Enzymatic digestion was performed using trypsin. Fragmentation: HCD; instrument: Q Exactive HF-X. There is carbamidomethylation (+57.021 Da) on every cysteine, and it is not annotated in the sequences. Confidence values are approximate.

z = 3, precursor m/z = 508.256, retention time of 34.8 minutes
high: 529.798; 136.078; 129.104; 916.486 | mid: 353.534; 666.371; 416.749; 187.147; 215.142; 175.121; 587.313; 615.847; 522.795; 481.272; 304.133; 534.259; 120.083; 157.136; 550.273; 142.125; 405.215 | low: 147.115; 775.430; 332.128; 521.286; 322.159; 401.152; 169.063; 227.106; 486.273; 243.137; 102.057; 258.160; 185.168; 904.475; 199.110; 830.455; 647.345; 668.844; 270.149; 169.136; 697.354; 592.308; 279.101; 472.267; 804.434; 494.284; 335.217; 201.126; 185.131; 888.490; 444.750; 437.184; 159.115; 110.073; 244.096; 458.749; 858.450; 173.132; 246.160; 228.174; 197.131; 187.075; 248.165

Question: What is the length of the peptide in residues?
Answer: 13 residues in total.

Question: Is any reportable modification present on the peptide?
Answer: No.

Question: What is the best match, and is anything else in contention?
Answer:
- EGYDPEYGARPIR, probability 99%

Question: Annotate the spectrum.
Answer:
m/z 529.798: y9²⁺
m/z 136.078: Imm-Y
m/z 416.749: y7²⁺
m/z 175.121: y1
m/z 587.313: y10²⁺
m/z 481.272: y8²⁺
m/z 332.128: b3-H2O
m/z 521.286: y9-NH3²⁺
m/z 169.063: b2-H2O
m/z 227.106: PE internal
m/z 102.057: a1
m/z 199.110: PE-CO internal
m/z 668.844: y11²⁺
m/z 697.354: y12²⁺
m/z 279.101: YD internal
m/z 472.267: y8-H2O²⁺
m/z 335.217: y6²⁺
m/z 187.075: b2

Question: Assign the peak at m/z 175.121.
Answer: m/z 175.121 is identified as y1, representing the last residue (R), charge 1+.

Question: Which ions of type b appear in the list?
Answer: b2.

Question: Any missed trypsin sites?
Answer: Zero missed sites.